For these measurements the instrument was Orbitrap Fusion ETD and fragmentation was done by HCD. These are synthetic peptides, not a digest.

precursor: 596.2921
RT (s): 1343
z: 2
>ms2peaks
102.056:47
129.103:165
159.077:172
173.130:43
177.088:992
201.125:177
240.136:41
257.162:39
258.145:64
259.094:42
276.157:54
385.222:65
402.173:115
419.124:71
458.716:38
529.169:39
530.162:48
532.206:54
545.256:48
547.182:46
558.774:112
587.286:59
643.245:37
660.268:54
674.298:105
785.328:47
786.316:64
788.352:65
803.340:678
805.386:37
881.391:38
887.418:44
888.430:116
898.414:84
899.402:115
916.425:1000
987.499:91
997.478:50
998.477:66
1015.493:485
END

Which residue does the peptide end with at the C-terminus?
G, glycine.

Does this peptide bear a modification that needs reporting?
Reportable modification: yes; carbamidomethylation on C4.

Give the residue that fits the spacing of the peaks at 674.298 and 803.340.
Taking the difference yields 129.042, in agreement with glutamate (E), residue mass 129.043.

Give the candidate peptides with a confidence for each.
KQQC[+57.0215]EELVTG, 0.99

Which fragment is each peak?
* 102.06 = Imm-E
* 159.08 = y2-H2O
* 173.13 = VT-CO internal
* 177.09 = y2
* 201.13 = VT internal
* 240.14 = b2-NH3
* 257.16 = b2
* 258.15 = y3-H2O
* 259.09 = EE internal
* 276.16 = y3
* 385.22 = b3
* 402.17 = b6²⁺
* 419.12 = C[+57.0215]EE internal
* 458.72 = b7²⁺
* 532.21 = C[+57.0215]EEL internal
* 545.26 = b4
* 547.18 = QC[+57.0215]EE internal
* 558.77 = b9²⁺
* 587.29 = parent-H2O²⁺
* 674.30 = b5
* 785.33 = b6-H2O
* 786.32 = b6-NH3
* 803.34 = b6
* 888.43 = a7
* 898.41 = b7-H2O
* 899.40 = b7-NH3
* 916.43 = b7
* 987.50 = a8
* 997.48 = b8-H2O
* 998.48 = b8-NH3
* 1015.49 = b8

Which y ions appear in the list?
y2 and y3.

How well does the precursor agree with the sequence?
The theoretical m/z is 596.2873, which gives an error of +8.0 ppm.